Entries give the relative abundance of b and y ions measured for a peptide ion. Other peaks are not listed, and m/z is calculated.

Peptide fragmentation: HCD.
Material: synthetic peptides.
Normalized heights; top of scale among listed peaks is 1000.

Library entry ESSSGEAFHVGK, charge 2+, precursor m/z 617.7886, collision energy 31
147.113 / 630 "y1"
204.134 / 950 "y2"
217.082 / 400 "b2"
303.203 / 590 "y3"
304.114 / 50 "b3"
422.719 / 200 "y8 2+"
440.262 / 730 "y4"
466.235 / 340 "y9 2+"
509.751 / 520 "y10 2+"
553.267 / 200 "y11 2+"
587.330 / 520 "y5"
658.367 / 890 "y6"
787.410 / 410 "y7"
844.431 / 1000 "y8"
931.463 / 680 "y9"
1018.495 / 690 "y10"
1031.443 / 130 "b10"
1105.527 / 110 "y11"

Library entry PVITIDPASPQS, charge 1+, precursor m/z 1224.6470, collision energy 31
197.128 / 460 "b2"
234.108 / 40 "y2"
310.213 / 490 "b3"
331.161 / 1000 "y3"
411.260 / 420 "b4"
418.193 / 250 "y4"
524.344 / 100 "b5"
586.283 / 680 "y6"
639.371 / 660 "b6"
701.310 / 130 "y7"
736.424 / 40 "b7"
807.461 / 100 "b8"
894.493 / 170 "b9"
1119.604 / 20 "b11"

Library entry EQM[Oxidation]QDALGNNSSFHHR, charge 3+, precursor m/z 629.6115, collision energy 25
175.119 / 60 "y1"
225.122 / 40 "y3 2+"
258.108 / 120 "b2"
298.656 / 20 "y4 2+"
312.178 / 90 "y2"
342.172 / 40 "y5 2+"
385.688 / 40 "y6 2+"
405.144 / 30 "b3"
442.710 / 60 "y7 2+"
449.237 / 50 "y3"
499.731 / 100 "y8 2+"
528.242 / 1000 "y9 2+"
584.784 / 600 "y10 2+"
596.305 / 20 "y4"
620.302 / 700 "y11 2+"
677.816 / 860 "y12 2+"
683.337 / 70 "y5"
719.266 / 30 "b6"
741.845 / 740 "y13 2+"
770.369 / 60 "y6"
815.363 / 690 "y14 2+"
884.412 / 30 "y7"
1055.477 / 50 "y9"

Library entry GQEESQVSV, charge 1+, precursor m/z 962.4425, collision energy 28
186.087 / 280 "b2"
315.130 / 270 "b3"
432.245 / 150 "y4"
444.173 / 220 "b4"
531.205 / 300 "b5"
659.263 / 530 "b6"
758.332 / 1000 "b7"
845.364 / 240 "b8"

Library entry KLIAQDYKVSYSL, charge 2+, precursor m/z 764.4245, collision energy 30
132.102 / 128 "y1"
219.134 / 1000 "y2"
242.186 / 511 "b2"
355.270 / 894 "b3"
382.197 / 213 "y3"
426.307 / 425 "b4"
469.229 / 106 "y4"
480.779 / 21 "b8 2+"
530.313 / 149 "b9 2+"
554.366 / 234 "b5"
568.298 / 85 "y5"
573.830 / 149 "b10 2+"
655.361 / 213 "b11 2+"
669.393 / 425 "b6"
696.393 / 234 "y6"
698.877 / 170 "b12 2+"
832.456 / 404 "b7"
859.456 / 298 "y7"
960.551 / 277 "b8"
974.483 / 234 "y8"
1059.620 / 341 "b9"
1102.542 / 213 "y9"
1146.652 / 192 "b10"
1173.579 / 532 "y10"
1286.663 / 341 "y11"
1309.715 / 64 "b11"
1399.747 / 106 "y12"

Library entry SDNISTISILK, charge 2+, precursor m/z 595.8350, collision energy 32
147.113 / 90 "y1"
203.066 / 220 "b2"
260.197 / 130 "y2"
317.109 / 400 "b3"
373.281 / 50 "y3"
430.193 / 70 "b4"
460.313 / 160 "y4"
517.225 / 20 "b5"
573.397 / 70 "y5"
674.445 / 190 "y6"
731.357 / 10 "b7"
761.477 / 1000 "y7"
874.561 / 140 "y8"
988.604 / 90 "y9"

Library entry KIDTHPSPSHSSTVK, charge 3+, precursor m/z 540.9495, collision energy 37
147.113 / 667 "y1"
242.186 / 103 "b2"
246.181 / 103 "y2"
298.164 / 77 "b5 2+"
329.680 / 256 "y6 2+"
357.213 / 180 "b3"
373.196 / 103 "y7 2+"
390.206 / 77 "b7 2+"
421.722 / 487 "y8 2+"
434.261 / 103 "y4"
465.238 / 231 "y9 2+"
513.764 / 256 "y10 2+"
521.293 / 333 "y5"
582.294 / 180 "y11 2+"
595.320 / 847 "b5"
632.818 / 77 "y12 2+"
658.352 / 282 "y6"
690.331 / 154 "y13 2+"
745.384 / 256 "y7"
746.873 / 128 "y14 2+"
842.437 / 1000 "y8"
929.469 / 205 "y9"
1026.521 / 847 "y10"

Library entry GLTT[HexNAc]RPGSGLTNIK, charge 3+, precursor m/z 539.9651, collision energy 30
147.113 / 300 "y1"
171.113 / 390 "b2"
260.197 / 170 "y2"
272.160 / 80 "b3"
374.240 / 90 "y3"
475.287 / 90 "y4"
521.804 / 70 "y10 2+"
645.393 / 30 "y6"
673.867 / 200 "y11 2+"
724.391 / 1000 "y12 2+"
886.499 / 200 "y9"

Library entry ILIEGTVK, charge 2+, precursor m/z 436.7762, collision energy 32
147.113 / 150 "y1"
227.175 / 640 "b2"
246.181 / 240 "y2"
323.692 / 30 "y6 2+"
347.229 / 80 "y3"
404.250 / 440 "y4"
533.293 / 410 "y5"
646.377 / 1000 "y6"
759.461 / 380 "y7"

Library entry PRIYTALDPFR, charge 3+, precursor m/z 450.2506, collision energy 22
175.119 / 30 "y1"
210.124 / 240 "y3 2+"
254.161 / 20 "b2"
265.658 / 20 "b4 2+"
267.637 / 100 "y4 2+"
316.182 / 90 "b5 2+"
322.187 / 40 "y2"
324.179 / 70 "y5 2+"
351.700 / 200 "b6 2+"
359.698 / 10 "y6 2+"
367.245 / 20 "b3"
408.242 / 60 "b7 2+"
419.240 / 1000 "y3"
465.756 / 290 "b8 2+"
530.309 / 90 "b4"
534.267 / 590 "y4"
631.356 / 170 "b5"
647.351 / 270 "y5"
702.393 / 690 "b6"
718.388 / 80 "y6"
815.477 / 70 "b7"
819.436 / 10 "y7"
930.504 / 60 "b8"

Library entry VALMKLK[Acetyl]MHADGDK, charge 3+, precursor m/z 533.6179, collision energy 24
147.113 / 70 "y1"
171.113 / 220 "b2"
284.197 / 90 "b3"
319.161 / 70 "y3"
321.646 / 30 "y6 2+"
415.237 / 20 "b4"
472.219 / 30 "y8 2+"
505.225 / 50 "y5"
528.761 / 130 "y9 2+"
547.814 / 40 "b9 2+"
583.333 / 10 "b10 2+"
592.808 / 260 "y10 2+"
640.846 / 120 "b11 2+"
642.284 / 50 "y6"
656.416 / 20 "b6"
658.328 / 490 "y11 2+"
714.871 / 1000 "y12 2+"
726.871 / 260 "b13 2+"
750.389 / 530 "y13 2+"
773.325 / 40 "y7"
943.430 / 30 "y8"
1056.514 / 40 "y9"